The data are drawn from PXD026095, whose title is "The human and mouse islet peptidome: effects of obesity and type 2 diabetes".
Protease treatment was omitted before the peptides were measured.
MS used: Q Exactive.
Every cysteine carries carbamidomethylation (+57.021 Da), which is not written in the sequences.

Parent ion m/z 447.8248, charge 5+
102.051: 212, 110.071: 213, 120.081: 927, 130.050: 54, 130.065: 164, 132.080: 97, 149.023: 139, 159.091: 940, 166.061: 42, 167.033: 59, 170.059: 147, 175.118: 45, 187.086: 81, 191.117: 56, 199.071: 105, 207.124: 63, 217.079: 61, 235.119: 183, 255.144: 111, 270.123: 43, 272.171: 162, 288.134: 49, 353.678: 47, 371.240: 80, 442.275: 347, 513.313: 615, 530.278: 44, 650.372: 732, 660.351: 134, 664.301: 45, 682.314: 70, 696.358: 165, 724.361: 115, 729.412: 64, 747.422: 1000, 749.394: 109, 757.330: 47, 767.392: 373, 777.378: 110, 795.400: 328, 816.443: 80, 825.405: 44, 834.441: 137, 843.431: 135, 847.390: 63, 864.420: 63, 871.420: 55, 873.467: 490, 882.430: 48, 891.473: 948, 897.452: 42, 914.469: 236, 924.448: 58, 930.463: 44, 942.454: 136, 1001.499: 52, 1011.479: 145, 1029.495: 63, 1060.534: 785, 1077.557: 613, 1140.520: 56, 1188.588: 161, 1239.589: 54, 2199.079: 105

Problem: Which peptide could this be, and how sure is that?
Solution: HKEDTLAFSEWGSPHAAVPR - 0.99

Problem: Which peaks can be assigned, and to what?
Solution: 175.118 = y1 | 272.171 = y2 | 371.240 = y3 | 442.275 = y4 | 513.313 = y5 | 650.372 = y6 | 747.422 = y7 | 891.473 = y9 | 1077.557 = y10 | 724.361 = b6 | 795.400 = b7 | 942.454 = b8 | 1029.495 = b9 | 255.144 = y2-NH3 | 816.443 = y8-H2O | 873.467 = y9-H2O | 1060.534 = y10-NH3 | 530.278 = y10-H2O²⁺ | 1188.588 = y11-H2O | 353.678 = b6-H2O²⁺ | 777.378 = b7-H2O | 924.448 = b8-H2O | 1011.479 = b9-H2O | 1140.520 = b10-H2O | 664.301 = b11-NH3²⁺ | 914.469 = a8 | 1001.499 = a9 | 199.071 = int. DT-H2O | 207.124 = int. PH-CO | 217.079 = int. DT | 235.119 = int. PH | 110.071 = immonium H | 120.081 = immonium F | 159.091 = immonium W

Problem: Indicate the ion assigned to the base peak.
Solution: m/z: 747.422 | Ion: y7 | Description: the last 7 residues (PHAAVPR), charge 1+

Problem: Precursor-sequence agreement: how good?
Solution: Since the calculated m/z is 447.8246, the error works out to +0.3 ppm.

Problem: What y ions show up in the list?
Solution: y1, y2, y3, y4, y5, y6, y7, y9 and y10.

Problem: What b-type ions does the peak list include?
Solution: b6, b7, b8 and b9.